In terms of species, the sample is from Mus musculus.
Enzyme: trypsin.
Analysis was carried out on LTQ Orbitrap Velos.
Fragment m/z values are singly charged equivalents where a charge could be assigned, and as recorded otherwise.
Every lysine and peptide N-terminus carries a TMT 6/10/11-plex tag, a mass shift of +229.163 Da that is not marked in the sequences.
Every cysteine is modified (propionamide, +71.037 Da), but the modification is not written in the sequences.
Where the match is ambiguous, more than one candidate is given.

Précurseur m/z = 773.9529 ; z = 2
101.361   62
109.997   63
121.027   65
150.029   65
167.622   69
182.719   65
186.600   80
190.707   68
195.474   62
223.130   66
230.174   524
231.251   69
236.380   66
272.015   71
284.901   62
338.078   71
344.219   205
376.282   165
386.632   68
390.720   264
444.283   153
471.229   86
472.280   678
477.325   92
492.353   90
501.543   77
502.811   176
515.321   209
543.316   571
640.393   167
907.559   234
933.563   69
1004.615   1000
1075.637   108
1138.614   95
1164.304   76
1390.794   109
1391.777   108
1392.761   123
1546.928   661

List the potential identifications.
NQAPPGLYTK
Conf.: 99%

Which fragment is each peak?
tag ion	230.174
b1	344.219
y1	376.282
a2	444.283
b2	472.280
y7(2+)	502.811
a3	515.321
b3	543.316
y3	640.393
y6	907.559
y7	1004.615
parent	1546.928

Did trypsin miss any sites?
No missed cleavages.

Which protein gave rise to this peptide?
Argininosuccinate synthase (Ass1, P16460), residues 200 to 209.

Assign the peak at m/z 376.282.
m/z: 376.282 | Ion: y1 | Description: the last residue (K), charge 1+